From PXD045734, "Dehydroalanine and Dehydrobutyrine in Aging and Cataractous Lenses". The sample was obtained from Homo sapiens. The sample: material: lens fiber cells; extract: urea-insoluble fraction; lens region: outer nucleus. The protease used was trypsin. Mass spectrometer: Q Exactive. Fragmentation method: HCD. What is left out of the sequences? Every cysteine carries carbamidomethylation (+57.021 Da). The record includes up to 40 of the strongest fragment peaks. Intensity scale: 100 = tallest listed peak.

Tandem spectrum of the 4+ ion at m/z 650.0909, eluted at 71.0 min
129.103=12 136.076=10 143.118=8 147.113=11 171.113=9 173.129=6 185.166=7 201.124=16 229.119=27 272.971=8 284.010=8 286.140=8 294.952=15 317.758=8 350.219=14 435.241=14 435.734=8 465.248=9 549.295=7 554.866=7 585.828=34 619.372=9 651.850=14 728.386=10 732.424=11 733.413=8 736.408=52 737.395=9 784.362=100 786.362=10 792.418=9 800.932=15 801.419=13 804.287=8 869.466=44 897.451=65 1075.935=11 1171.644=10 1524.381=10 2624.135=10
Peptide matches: {"VIHDN(deam)FGIVEGLMTTVHAITATQ(deam)K": "favoured, 75%", "VIHDN(deam)FGIVEGLMTTVHAITATQK picked at isotope +1": "outside chance, 10%", "none of these": "outside chance, 15%"}
Organism: Homo sapiens
Ions assigned for the first candidate: 147.113 y_1+ | 549.295 y_5+ | 733.413 y_7+ | 435.734 y_8++ | 1171.644 y_11+ | 651.850 y_12++ | 801.419 y_15++ | 350.219 b_3+ | 465.248 b_4+ | 784.362 b_7+ | 897.451 b_8+ | 129.103 y_1-H2O+ | 728.386 y_14-NH3++ | 792.418 y_15-H2O++ | 185.166 a_2+ | 143.118 internal GI-CO | 171.113 internal GI | 173.129 internal TV-CO | 201.124 internal TV | 229.119 internal VE | 286.140 internal VEG